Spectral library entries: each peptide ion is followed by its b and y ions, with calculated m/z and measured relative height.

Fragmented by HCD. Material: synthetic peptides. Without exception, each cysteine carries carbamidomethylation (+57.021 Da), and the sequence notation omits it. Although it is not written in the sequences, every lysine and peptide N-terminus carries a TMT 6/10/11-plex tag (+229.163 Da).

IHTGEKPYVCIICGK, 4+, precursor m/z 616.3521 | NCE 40
217.152 1 y2^2+
240.660 3 b2^2+
291.184 4 b3^2+
297.168 7 y3^2+
319.695 3 b4^2+
343.254 21 b1
375.566 29 b6^3+
376.276 31 y1
384.216 5 b5^2+
407.917 14 b7^3+
433.297 51 y2
462.271 21 b8^3+
480.313 17 b2
495.294 8 b9^3+
562.845 58 b6^2+
581.361 4 b3
593.328 100 y3
611.371 2 b7^2+
692.903 28 b8^2+
706.412 27 y4
742.437 29 b9^2+
767.425 7 b5
819.496 6 y5
822.453 20 b10^2+
848.488 2 y10^2+
878.995 2 b11^2+

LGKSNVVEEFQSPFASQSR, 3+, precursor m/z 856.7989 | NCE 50
175.119 40 y1
262.151 15 y2
343.254 26 b1
379.270 8 b3^2+
390.210 7 y3
400.276 13 b2
422.786 13 b4^2+
477.242 15 y4
479.808 100 b5^2+
529.342 41 b6^2+
548.279 17 y5
578.876 24 b7^2+
643.398 29 b8^2+
695.347 12 y6
707.919 15 b9^2+
792.400 26 y7
844.566 4 b4
879.432 14 y8
958.609 24 b5
1007.490 4 y9
1057.677 7 b6
1154.559 6 y10
1156.745 3 b7
1283.601 4 y11
1285.788 3 b8
1412.644 2 y12

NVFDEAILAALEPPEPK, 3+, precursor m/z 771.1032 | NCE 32
237.168 2 y2^2+
350.216 7 y4^2+
376.276 6 y1
398.742 100 y5^2+
443.282 3 b2
473.328 38 y2
590.350 2 b3
699.424 18 y4
705.377 6 b4
796.477 95 y5
834.419 7 b5
905.457 39 b6
925.519 7 y6
1018.541 36 b7
1038.603 3 y7
1109.640 1 y8
1131.625 10 b8
1180.677 1 y9
1202.662 11 b9
1273.699 10 b10
1386.783 3 b11
1515.826 8 b12

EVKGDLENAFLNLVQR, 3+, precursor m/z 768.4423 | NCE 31
175.119 11 y1
303.178 3 y2
359.213 5 b1
402.246 3 y3
408.273 4 b3^2+
436.784 2 b4^2+
458.281 3 b2
494.297 100 b5^2+
515.330 3 y4
550.839 9 b6^2+
615.361 22 b7^2+
629.373 8 y5
672.382 16 b8^2+
707.901 25 b9^2+
742.457 9 y6
781.435 19 b10^2+
837.977 12 b11^2+
889.525 11 y7
894.998 15 b12^2+
923.523 4 y14^2+
951.540 10 b13^2+
960.562 6 y8
973.057 7 y15^2+
987.588 2 b5
1001.075 6 b14^2+
1065.104 8 b15^2+
1074.605 57 y9
1203.648 5 y10
1316.732 35 y11
1414.794 2 b9
1488.781 2 y13

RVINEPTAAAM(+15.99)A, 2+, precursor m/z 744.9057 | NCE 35
237.090 22 y2
308.127 8 y3
379.165 2 y4
469.785 5 b6^2+
520.309 20 b7^2+
555.827 57 b8^2+
591.346 100 b9^2+
598.424 1 b3
626.864 72 b10^2+
648.302 2 y7
700.382 7 b11^2+
712.467 2 b4
841.509 10 b5
1039.610 4 b7
1110.647 7 b8
1181.684 10 b9
1252.721 9 b10

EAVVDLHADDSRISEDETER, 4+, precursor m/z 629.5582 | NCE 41
175.119 40 y1
304.162 3 y2
359.213 18 b1
405.209 12 y3
430.250 38 b2
497.282 4 b7^2+
529.318 53 b3
532.801 1 b8^2+
534.252 23 y4
553.912 16 y14^3+
567.773 2 y9^2+
590.314 2 b9^2+
591.606 2 y15^3+
611.289 65 y10^2+
628.387 14 b4
647.827 3 b10^2+
649.279 8 y5
661.327 2 b16^3+
668.802 17 y11^2+
691.344 1 b11^2+
726.316 12 y12^2+
743.414 100 b5
761.834 45 y13^2+
778.321 3 y6
830.364 11 y14^2+
856.498 18 b6
865.353 14 y7
886.906 3 y15^2+
944.419 2 y16^2+
978.437 8 y8

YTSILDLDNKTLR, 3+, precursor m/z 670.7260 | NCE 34
175.119 60 y1
288.203 6 y2
373.758 3 y4^2+
389.251 6 y3
393.234 25 b1
430.779 90 y5^2+
488.293 6 y6^2+
494.281 18 b2
544.835 100 y7^2+
581.313 39 b3
602.348 4 y8^2+
658.890 6 y9^2+
694.397 39 b4
715.432 5 y10^2+
758.948 10 y11^2+
807.481 15 b5
809.472 19 y12^2+
811.464 8 b10^2+
860.552 13 y5
861.988 9 b11^2+
918.530 15 b12^2+
922.508 68 b6
975.578 7 y6
1035.592 4 b7
1088.662 10 y7
1150.619 24 b8
1203.689 13 y8
1264.662 2 b9
1316.774 12 y9
1429.858 3 y10
1516.890 3 y11
1617.937 3 y12

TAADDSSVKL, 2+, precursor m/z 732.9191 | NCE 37
331.218 61 b1
402.255 48 b2
473.292 33 b3
489.360 64 y2
588.319 87 b4
588.428 22 y3
667.372 70 b9^2+
675.460 17 y4
703.346 100 b5
762.492 87 y5
790.378 18 b6
877.519 40 y6
976.478 31 b8
992.546 26 y7
1063.583 21 y8
1134.620 33 y9

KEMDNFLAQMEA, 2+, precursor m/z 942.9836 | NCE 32
219.098 4 y2
350.138 11 y3
478.197 3 y4
587.428 6 b1
612.328 91 b6^2+
668.870 100 b7^2+
704.389 100 b8^2+
716.471 4 b2
768.418 87 b9^2+
833.938 9 b10^2+
847.511 2 b3
898.460 10 b11^2+
962.538 10 b4
1076.581 6 b5
1223.649 10 b6
1336.734 10 b7
1407.771 9 b8
1535.829 2 b9

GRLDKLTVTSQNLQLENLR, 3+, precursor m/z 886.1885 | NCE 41
175.119 88 y1
287.192 7 b1
288.203 17 y2
336.206 28 b4^2+
402.246 40 y3
443.293 19 b2
514.834 18 b5^2+
531.289 16 y4
556.377 10 b3
571.377 12 b6^2+
621.900 25 b7^2+
644.373 20 y5
671.404 93 b4
721.958 9 b9^2+
765.474 11 b10^2+
772.431 21 y6
829.504 17 b11^2+
885.515 23 y7
886.525 100 b12^2+
943.067 11 b13^2+
993.581 15 y15^2+
999.558 15 y8
1007.096 8 b14^2+
1127.617 6 y9
1214.649 13 y10
1241.723 10 b18^2+
1315.696 9 y11
1414.765 6 y12

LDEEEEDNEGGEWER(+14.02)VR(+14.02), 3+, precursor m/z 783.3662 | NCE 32
189.135 51 y1
229.664 39 y3^2+
288.203 13 y2
294.185 3 y4^2+
343.254 19 b1
387.224 33 y5^2+
458.281 39 b2
480.257 5 y7^2+
508.767 46 y8^2+
573.289 5 y9^2+
587.324 24 b3
630.310 100 y10^2+
687.823 9 y11^2+
716.366 30 b4
752.345 15 y12^2+
773.442 4 y5
816.866 8 y13^2+
845.409 33 b5
881.387 9 y14^2+
945.909 17 y15^2+
974.452 16 b6
1003.422 7 y16^2+
1030.948 8 b15^2+
1080.482 3 b16^2+
1089.479 58 b7
1203.521 7 b8
1332.564 7 b9

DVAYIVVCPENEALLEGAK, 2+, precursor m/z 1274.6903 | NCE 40
345.197 47 b1
376.276 25 y1
444.266 34 b2
447.313 9 y2
504.334 34 y3
515.303 76 b3
633.377 17 y4
678.366 100 b4
746.461 23 y5
791.450 74 b5
859.545 10 y6
890.518 47 b6
930.582 10 y7
989.587 22 b7
1059.625 4 y8
1149.618 6 b8
1173.668 5 y9
1302.710 2 y10
1399.763 16 y11
1559.794 6 y12
1658.862 4 y13
1757.931 2 y14